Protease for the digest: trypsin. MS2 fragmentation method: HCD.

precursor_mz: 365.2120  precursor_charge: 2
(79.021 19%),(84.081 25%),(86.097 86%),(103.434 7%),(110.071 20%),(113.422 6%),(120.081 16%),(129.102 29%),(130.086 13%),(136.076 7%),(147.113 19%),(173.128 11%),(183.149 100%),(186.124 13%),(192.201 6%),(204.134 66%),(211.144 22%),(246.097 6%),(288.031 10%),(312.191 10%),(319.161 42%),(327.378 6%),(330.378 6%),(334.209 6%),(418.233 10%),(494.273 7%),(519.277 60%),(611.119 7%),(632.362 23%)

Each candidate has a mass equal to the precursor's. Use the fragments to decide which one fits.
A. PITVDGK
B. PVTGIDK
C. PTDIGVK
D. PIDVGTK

Answer: A
Count the b and y ions that match: 8 for A, 2 for B, 2 for C and 4 for D.

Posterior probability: 0.99
Explained peaks:
  84.081 imm. K-NH3
  86.097 imm. L/I
  129.102 y1-H2O+
  130.086 y1-NH3+
  147.113 y1+
  183.149 a2+
  186.124 y2-H2O+
  204.134 y2+
  211.144 b2+
  312.191 b3+
  319.161 y3+
  418.233 y4+
  519.277 y5+
  632.362 y6+